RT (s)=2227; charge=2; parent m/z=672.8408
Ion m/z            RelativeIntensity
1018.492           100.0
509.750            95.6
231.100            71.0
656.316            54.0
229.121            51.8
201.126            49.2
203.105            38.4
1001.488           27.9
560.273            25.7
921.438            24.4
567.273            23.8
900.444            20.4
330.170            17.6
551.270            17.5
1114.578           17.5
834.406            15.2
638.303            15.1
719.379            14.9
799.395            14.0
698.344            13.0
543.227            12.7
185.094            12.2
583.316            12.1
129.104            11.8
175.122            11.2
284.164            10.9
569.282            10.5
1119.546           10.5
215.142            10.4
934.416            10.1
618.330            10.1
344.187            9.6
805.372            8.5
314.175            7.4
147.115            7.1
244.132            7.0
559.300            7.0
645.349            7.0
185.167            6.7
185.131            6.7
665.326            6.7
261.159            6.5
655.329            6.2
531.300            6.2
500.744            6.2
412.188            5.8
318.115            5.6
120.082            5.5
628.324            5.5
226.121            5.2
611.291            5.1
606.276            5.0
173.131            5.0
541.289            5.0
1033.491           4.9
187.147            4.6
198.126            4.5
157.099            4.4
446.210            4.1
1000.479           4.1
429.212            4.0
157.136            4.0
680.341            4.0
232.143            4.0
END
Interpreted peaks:
y1	147.12
y5	583.32
y6	698.34
y7	799.40
y8	900.44
y9	1001.49
y10	1114.58
b2	231.10
b3	344.19
y1-H2O	129.10
b10-H2O	1033.49
a2	203.11
immonium F	120.08
Candidate: TELTTTN(deam)STTFK (0.99)
Mods: deamidation on N7 | Elemental formula: C57H93N13O24 | Share of listed intensity explained: 25% | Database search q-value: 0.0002 | Precursor neutral mass: 1343.667 Da

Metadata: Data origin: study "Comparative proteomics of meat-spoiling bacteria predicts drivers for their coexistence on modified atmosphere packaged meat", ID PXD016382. The sample: material: bacterial cells; medium: meat simulation medium; time: exponential growth phase. Digest: trypsin. MS/MS on Q Exactive HF-X, fragmentation by HCD.